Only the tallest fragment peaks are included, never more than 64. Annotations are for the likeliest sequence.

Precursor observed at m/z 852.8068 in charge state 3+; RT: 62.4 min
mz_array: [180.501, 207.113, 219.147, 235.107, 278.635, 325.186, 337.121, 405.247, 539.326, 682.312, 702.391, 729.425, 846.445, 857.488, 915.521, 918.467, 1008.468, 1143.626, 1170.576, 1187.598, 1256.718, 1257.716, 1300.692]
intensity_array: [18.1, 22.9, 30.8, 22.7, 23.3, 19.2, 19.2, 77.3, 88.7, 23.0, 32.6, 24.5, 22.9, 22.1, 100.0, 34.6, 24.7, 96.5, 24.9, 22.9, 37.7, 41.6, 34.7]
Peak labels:
- y(8), 915.521
- y(10) +DI, 1143.626
- y(11) +L, 1256.718
- b(3) +KLY, 405.247
- b(6) +PVQ, 729.425
- b(7) +Q, 857.488
- b(10) +NDT, 1187.598
- b(11) +I, 1300.692
- b(10)-NH3, 1170.576
- int(PVQ), 325.186
- int(PVQQND), 682.312
- y(11) iso1, 1257.716
Match: KLYPVQQNDTILDINNNLSIIK, strong
Molecular formula: C114H190N30O36
Theoretical neutral mass: 2555.3959 Da
Mass error: +1.0 ppm
Share of listed intensity explained: 61%
Protein: Sorting nexin MVP1 (MVP1, P40959)
Location: 333-354
Precursor neutral mass: 2555.399 Da
Cleavage: one end was not made by the enzyme
Stretches of unproven order: K1-Y3, P4-Q6, N8-T10, D13-I14, N15-K22

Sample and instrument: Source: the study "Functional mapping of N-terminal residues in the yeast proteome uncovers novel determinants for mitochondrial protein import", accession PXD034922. Taxonomy: Saccharomyces cerevisiae. Proteins were cut into peptides with trypsin. MS2 spectra: HCD, acquired on Q Exactive.